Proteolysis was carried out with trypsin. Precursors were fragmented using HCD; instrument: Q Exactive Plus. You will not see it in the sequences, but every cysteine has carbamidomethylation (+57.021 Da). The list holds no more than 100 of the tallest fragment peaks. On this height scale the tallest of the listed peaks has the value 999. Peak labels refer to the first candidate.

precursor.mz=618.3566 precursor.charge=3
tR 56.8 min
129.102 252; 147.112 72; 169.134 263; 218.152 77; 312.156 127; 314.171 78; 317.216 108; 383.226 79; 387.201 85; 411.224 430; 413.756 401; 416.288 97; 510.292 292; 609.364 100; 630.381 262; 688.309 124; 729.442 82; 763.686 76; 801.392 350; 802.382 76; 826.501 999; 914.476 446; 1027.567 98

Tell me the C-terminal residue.
K, that is, lysine.

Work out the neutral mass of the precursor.
1852.048 Da, obtained as 3 × (m/z − 1.00728).

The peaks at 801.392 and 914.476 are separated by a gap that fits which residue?
The interval measures 113.084 and matches leucine or isoleucine (L/I), residue mass 113.084.

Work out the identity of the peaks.
y(1) 147.112
y(2) 218.152
y(3) 317.216
y(4) 416.288
y(6) 630.381
y(7) 729.442
y(8) 826.501
y(8)++ 413.756
b(7) 688.309
b(8) 801.392
b(9) 914.476
b(10) 1027.567
y(1)-H2O 129.102
int. PVD 312.156
int. VDV 314.171
int. PVDV 411.224
int. PVDVV 510.292
int. PVDVVV 609.364

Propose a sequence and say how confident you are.
AKAAGCELLLPVDVVVAK - 99%

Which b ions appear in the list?
b7, b8, b9 and b10.

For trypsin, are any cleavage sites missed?
1, located after K2.